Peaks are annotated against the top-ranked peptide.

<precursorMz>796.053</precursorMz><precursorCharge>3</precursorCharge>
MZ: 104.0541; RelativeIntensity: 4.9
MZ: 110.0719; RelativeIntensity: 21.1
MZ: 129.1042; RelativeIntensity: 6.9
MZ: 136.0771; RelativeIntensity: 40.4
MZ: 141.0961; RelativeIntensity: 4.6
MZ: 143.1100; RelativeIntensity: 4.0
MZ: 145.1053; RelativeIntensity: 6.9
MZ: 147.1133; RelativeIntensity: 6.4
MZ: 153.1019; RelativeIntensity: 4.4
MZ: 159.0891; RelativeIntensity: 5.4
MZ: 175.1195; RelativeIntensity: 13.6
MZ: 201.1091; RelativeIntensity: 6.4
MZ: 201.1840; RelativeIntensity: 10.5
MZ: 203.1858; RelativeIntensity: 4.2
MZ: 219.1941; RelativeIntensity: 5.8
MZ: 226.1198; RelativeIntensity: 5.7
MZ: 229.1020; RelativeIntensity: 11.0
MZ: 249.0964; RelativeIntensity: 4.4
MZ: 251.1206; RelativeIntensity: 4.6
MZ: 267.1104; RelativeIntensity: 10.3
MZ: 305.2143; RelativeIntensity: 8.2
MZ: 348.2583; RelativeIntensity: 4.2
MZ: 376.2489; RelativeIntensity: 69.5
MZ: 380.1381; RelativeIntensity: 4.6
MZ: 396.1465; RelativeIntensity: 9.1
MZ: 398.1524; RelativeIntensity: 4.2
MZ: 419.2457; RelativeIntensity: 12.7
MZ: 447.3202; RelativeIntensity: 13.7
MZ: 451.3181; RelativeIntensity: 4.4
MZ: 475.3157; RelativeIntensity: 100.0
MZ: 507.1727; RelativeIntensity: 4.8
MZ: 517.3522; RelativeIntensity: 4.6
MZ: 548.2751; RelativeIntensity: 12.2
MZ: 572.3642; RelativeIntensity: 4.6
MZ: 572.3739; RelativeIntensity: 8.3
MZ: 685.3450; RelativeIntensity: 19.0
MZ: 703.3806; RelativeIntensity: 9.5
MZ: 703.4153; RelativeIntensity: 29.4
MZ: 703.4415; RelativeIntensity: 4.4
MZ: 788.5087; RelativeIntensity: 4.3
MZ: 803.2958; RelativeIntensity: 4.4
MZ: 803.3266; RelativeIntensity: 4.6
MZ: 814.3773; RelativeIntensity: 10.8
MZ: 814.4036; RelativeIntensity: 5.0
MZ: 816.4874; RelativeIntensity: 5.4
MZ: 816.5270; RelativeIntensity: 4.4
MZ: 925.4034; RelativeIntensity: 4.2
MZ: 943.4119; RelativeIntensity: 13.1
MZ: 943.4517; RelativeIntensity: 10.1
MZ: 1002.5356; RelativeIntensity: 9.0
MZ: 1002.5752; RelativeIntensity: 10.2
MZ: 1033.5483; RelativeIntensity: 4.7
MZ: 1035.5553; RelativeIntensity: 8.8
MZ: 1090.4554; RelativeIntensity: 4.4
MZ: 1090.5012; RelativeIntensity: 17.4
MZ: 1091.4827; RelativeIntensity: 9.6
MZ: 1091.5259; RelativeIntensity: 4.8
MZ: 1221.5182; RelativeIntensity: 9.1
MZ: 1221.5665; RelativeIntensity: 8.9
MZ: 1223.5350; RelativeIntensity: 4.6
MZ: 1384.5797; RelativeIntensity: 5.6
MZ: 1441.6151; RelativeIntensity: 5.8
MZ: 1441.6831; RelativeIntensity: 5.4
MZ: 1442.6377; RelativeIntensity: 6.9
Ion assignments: 104.0541 [M immonium], 110.0719 [H immonium], 136.0771 [Y immonium], 175.1195 [y1], 229.1020 [int PM], 249.0964 [int EH-H2O], 267.1104 [int EH], 305.2143 [cleaved tag], 348.2583 [a1], 376.2489 [b1], 419.2457 [y3], 447.3202 [a2], 475.3157 [b2], 572.3739 [b3], 685.3450 [y5], 703.4153 [b4], 814.3773 [y6], 816.4874 [b5], 925.4034 [y7-H2O], 943.4119 [y7], 1002.5752 [b7], 1090.5012 [y8], 1221.5182 [y9], 1384.5797 [y10], 1441.6151 [y11]
Call: (itraq8)-AVPMIEGYMFEEHEMIR
Match probability: 0.99
PTMs: an iTRAQ 8-plex tag on the N-terminus
Cleavages seen: 14 of 16
Stretches of unproven order: H13-E14, M15-I16

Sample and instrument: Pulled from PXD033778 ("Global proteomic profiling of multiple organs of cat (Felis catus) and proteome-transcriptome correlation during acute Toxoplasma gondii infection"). Sample: Felis catus. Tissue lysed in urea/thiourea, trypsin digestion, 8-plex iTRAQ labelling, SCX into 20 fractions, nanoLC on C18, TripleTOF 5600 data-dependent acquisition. Conditions of this sample: time: 7 days post-infection. The proteins were cleaved with trypsin. Instrument of acquisition: TripleTOF 5600.